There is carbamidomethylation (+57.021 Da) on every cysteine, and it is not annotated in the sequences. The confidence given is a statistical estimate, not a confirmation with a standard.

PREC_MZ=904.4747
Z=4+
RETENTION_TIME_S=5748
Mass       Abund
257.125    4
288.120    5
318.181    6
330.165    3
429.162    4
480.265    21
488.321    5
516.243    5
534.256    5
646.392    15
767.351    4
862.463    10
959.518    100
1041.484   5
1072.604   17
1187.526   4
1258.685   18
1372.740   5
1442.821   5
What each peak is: 959.518 (y9); 480.265 (y9^2); 1258.685 (y11); 1072.604 (y10); 646.392 (y6); 862.463 (y8); 318.181 (b3); 534.256 (b5); 288.120 (int. TDA); 1442.821 (y13); 516.243 (b5-H2O); 488.321 (y4); 1187.526 (b12-H2O); 257.125 (int. QQ); 429.162 (int. TDPD); 330.165 (int. LTD)
Putative IDs:
* GFLTDPDTDAATIQQVSEAVLALWLPTDSATVLR: 60%
* GFLTDPDTDAATIQQVSEAVLAIWLPTDSATVLR: 25%
Precursor neutral mass: 3613.870 Da

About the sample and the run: Organism(s): Mus musculus. Conditions of this sample: strain: GAN-KP gastric cancer cells; material: extracellular vesicles from conditioned medium. Protease for the digest: trypsin. Measurements were performed with Q Exactive as the instrument.